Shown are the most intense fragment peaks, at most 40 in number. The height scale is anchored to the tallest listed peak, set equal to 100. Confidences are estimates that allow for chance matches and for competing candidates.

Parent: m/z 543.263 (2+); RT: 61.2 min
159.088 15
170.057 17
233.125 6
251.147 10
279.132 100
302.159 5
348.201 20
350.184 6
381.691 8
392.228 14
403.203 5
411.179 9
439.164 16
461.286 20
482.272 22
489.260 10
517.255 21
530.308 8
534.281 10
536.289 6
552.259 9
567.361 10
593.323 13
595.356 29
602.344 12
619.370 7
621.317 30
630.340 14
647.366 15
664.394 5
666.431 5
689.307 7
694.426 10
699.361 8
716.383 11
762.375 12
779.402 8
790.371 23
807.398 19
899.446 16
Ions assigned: 279.132 y2+ +PY | 439.164 y3+ +C(+57.02) | 689.307 y5+ +HL | 899.446 y7+ +PI | 534.281 b4+ | 647.366 b5+ +L | 807.398 b6+ +C(+57.02) | 619.370 a5+ | 779.402 a6+ | 348.201 int(PIH) | 411.179 int(HLC(+57.02)) | 461.286 int(PIHL) | 621.317 int(PIHLC(+57.02))
Peptide call: WPIHLC(+57.02)PY (99%)
Mods: carbamidomethylation on C6 | Elemental formula: C53H72N12O11S | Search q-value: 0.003 | Protein's organism: Pseudomonas phage | Observed mass: 1084.511 Da | Termini: one end was not made by the enzyme | Order not fixed by the main ion series: P2-I3, P7-Y8

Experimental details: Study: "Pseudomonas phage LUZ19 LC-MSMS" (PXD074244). The sample under study is from Pseudomonas phage LUZ19. The protease used was trypsin. The spectra were recorded on impact II.